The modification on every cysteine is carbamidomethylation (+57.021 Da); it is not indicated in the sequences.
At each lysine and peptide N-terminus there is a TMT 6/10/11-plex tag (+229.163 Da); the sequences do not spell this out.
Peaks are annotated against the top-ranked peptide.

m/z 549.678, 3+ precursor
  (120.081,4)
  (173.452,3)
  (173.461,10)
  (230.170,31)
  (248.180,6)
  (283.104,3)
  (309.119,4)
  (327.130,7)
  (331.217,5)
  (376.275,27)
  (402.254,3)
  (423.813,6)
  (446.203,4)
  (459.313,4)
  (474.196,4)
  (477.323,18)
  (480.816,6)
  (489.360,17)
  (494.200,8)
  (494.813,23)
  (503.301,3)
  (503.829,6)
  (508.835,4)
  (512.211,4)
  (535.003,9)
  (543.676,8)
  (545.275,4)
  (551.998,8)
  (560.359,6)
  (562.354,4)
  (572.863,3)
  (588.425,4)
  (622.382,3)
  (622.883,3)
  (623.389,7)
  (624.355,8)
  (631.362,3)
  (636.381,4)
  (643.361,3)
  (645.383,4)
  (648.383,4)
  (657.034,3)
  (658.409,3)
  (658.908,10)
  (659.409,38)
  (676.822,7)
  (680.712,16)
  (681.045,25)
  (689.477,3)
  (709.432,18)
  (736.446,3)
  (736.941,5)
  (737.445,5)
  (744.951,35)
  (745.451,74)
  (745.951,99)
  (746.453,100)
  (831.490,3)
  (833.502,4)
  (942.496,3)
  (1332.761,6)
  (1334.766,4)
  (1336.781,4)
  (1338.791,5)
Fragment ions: 376.275 (y1) | 562.354 (y2) | 659.409 (y3) | 508.835 (y4^2+) | 572.863 (y5^2+) | 623.389 (y6^2+) | 658.908 (y7^2+) | 331.217 (b1) | 402.254 (b2) | 503.301 (b3) | 631.362 (b4) | 494.813 (b5^2+) | 636.381 (b7^2+) | 543.676 (precursor-H2O^3+) | 230.170 (tag ion)
Possible peptides:
- TATQKPWK, firm
Modified residues: only the fixed ones
Chemical formula: C68[13C]12H130N15[15N]3O18
Theoretical neutral mass: 1646.0124 Da
Explained intensity: 23%
Backbone bonds with an ion: 7 of 7
Source protein: Regulator of G-protein signaling 22 (RGS22, Q8NE09)
Position in protein: 584-591
Observed mass: 1646.012 Da
Residues the ladder does not order: none

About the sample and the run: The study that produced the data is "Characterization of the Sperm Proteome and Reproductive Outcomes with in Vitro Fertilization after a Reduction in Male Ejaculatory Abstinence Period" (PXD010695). Organism: Homo sapiens. Recorded for this sample: material: sperm from semen; clinical group: normal. Proteolysis was carried out with trypsin. Acquired on Orbitrap Fusion with HCD.